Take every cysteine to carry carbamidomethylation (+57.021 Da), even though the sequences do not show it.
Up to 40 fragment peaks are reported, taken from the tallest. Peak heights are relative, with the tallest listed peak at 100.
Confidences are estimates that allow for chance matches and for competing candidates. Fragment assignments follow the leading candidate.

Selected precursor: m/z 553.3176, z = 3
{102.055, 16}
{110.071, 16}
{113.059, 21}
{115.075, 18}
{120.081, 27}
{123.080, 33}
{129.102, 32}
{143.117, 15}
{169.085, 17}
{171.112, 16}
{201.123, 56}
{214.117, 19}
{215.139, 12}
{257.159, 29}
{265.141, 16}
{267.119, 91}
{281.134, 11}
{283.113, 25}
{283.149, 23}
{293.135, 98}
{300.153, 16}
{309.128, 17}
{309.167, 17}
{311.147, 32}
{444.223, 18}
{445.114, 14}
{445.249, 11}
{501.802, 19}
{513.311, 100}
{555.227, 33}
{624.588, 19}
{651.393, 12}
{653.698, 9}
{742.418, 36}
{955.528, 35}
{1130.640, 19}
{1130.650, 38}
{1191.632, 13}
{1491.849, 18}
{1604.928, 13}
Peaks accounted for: 120.08 = imm F | 143.12 = a2 | 171.11 = b2 | 214.12 = AAA internal | 257.16 = y5++ | 513.31 = y5 | 742.42 = y8 | 955.53 = b10-H2O
Peptide call: AVLK[+43.0058]FAAATGATPIAGR - very low, 15% / [+43.0058]-AVLKFAAATGATPIAGR - very low, 15%
Too few site-determining ions to place the modification firmly.
Observed mass: 1656.931 Da

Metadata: The study's record names Homo sapiens and Mus musculus. Conditions of this sample: method: HCD, Orbitrap MS/MS peak list (MaxQuant). Peptides were generated by digestion with trypsin. The software merged each recognised isotope cluster into one peak at charge 1.